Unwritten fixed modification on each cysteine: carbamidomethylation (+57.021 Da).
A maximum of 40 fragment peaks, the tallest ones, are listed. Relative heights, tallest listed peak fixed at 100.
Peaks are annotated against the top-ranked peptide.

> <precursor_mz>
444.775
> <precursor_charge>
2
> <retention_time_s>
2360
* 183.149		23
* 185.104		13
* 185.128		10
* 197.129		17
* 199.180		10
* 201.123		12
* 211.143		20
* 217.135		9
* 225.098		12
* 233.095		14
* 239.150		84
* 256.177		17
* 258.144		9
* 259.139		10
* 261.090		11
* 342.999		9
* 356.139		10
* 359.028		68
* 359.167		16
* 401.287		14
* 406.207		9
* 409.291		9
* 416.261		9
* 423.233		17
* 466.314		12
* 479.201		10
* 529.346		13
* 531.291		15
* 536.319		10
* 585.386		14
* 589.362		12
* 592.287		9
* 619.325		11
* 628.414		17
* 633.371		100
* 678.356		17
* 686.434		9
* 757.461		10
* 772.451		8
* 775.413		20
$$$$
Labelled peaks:
mz,ion
423.233,y3
536.319,y4
633.371,y5
256.177,b2
466.314,b4
259.139,y2-NH3
406.207,y3-NH3
772.451,y6-NH3
239.150,b2-NH3
Interpretation: VRPIFTR, 90%
Modified residues: none; Formula: C41H69N13O9; Matched intensity: 37%; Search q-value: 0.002; Protein: EF-hand domain-containing protein (LMXM_36_2400, E9AT17); Protein positions: 178-184; Precursor neutral mass: 887.535 Da; Cleavage: one end was not made by the enzyme

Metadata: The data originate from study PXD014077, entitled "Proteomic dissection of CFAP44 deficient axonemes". Sample origin: Leishmania mexicana MHOM/GT/2001/U1103. Recorded for this sample: strain: MHOM/GT/2001/U1103 Cas9 T7; material: flagellar skeletons (axonemes) of promastigotes; genotype: parental (Cas9 T7); extract: detergent- and salt-insoluble flagellar skeleton fraction. The protease here was trypsin. Acquisition: HCD on Q Exactive.